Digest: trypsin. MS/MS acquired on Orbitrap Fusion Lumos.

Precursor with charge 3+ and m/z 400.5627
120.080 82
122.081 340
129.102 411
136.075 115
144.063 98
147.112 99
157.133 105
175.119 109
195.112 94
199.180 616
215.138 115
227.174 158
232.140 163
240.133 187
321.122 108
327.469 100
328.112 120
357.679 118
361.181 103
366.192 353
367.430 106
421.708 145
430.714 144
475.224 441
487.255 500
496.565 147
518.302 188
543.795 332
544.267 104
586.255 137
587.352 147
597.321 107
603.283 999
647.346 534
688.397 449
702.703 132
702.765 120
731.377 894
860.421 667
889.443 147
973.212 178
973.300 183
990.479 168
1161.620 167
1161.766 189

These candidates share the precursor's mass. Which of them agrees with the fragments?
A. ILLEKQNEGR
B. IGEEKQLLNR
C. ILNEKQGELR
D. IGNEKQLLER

ILLEKQNEGR, labeled A.

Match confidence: 0.99
Assigned peaks: 175.119 = y1, 199.180 = a2, 227.174 = b2, 232.140 = y2, 357.679 = y6-NH3(2+), 361.181 = y3, 366.192 = y6(2+), 421.708 = y7-H2O(2+), 430.714 = y7(2+), 475.224 = y4, 487.255 = y8(2+), 543.795 = y9(2+), 586.255 = y5-NH3, 603.283 = y5, 731.377 = y6, 860.421 = y7